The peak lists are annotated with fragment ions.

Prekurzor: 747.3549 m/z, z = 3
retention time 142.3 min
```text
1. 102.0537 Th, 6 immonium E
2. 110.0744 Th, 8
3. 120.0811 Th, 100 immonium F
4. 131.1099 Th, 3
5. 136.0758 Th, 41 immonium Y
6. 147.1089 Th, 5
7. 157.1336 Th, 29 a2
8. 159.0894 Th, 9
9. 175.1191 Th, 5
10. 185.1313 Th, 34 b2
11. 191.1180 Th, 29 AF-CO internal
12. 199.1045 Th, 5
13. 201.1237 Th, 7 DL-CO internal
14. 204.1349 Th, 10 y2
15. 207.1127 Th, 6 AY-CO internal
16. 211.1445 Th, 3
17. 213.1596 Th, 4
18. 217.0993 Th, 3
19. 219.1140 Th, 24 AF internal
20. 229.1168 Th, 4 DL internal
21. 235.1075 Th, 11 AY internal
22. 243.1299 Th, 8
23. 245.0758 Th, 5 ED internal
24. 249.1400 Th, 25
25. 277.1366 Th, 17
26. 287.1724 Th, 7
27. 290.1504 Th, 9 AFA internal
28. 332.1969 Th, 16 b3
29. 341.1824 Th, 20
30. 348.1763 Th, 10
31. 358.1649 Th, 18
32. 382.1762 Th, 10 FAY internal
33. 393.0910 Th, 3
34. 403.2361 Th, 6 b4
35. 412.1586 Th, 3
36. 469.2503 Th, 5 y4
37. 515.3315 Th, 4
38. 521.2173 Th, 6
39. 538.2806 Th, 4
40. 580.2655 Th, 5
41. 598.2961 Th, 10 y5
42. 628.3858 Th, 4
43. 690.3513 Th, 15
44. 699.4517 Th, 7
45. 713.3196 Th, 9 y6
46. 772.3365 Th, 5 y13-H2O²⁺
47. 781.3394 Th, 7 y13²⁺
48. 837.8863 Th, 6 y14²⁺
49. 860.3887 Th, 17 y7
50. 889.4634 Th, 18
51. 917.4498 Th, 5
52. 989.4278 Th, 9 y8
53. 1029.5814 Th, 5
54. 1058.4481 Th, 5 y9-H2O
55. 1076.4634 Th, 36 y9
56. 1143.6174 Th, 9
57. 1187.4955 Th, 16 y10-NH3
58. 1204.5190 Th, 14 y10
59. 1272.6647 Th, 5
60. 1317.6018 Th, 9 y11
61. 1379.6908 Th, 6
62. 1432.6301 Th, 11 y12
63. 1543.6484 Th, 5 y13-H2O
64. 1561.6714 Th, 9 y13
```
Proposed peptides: {"LAFAYLEDLQSEFDEQHGK": "99%"}
Mods: none; Molecular formula: C101H146N24O34; Precursor mass error: -0.2 ppm; Backbone bonds with an ion: 15 of 18; From protein: Vesicle-trafficking protein SEC22b (SEC22B, Q5ZJW4); Species: Gallus gallus; Stretches of unproven order: L1-A2, Q16-H17, G18-K19

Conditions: The sample was sourced from Gallus gallus. Conditions of this sample: strain: specific-pathogen-free White Leghorn; material: spleen; time: 4 days post-infection. Digestion protease: trypsin. These spectra were measured on Q Exactive.